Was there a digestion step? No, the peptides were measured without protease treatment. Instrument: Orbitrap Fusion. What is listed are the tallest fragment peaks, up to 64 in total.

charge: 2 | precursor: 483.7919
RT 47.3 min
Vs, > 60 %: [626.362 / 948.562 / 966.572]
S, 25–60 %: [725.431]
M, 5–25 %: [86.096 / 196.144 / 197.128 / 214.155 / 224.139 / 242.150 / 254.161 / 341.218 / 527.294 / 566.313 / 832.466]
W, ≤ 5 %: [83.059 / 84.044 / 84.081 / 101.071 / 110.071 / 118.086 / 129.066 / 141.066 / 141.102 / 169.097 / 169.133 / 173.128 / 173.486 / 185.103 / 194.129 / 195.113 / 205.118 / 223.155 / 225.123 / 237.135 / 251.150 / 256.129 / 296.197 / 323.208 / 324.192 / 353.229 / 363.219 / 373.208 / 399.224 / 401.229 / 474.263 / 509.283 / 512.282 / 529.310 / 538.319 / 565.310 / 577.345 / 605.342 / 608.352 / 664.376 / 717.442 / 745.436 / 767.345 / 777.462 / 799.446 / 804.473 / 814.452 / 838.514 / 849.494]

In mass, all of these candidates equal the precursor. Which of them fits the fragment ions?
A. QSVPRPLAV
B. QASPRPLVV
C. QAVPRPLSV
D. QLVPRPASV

Option D. The matched b and y ions number 3 for A, 3 for B, 4 for C and 11 for D.

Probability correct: 0.99
Marked peaks:
626.362: y(6)
966.572: parent
725.431: y(7)
214.155: a(2)
224.139: b(2)-H2O
254.161: PR internal
197.128: VP internal
242.150: b(2)
86.096: imm. L/I
341.218: b(3)
832.466: b(8)-NH3
373.208: y(4)
838.514: y(8)
529.310: y(5)
745.436: b(7)-NH3
849.494: b(8)
324.192: b(3)-NH3
323.208: b(3)-H2O
118.086: y(1)
205.118: y(2)
577.345: b(5)-NH3
84.044: imm. Q-NH3
169.097: PA internal
101.071: a(1)
509.283: PRPAS internal
512.282: y(5)-NH3
225.123: b(2)-NH3
608.352: y(6)-H2O
141.102: PA-CO internal
169.133: VP-CO internal
353.229: VPR internal
256.129: PAS internal
363.219: y(7)++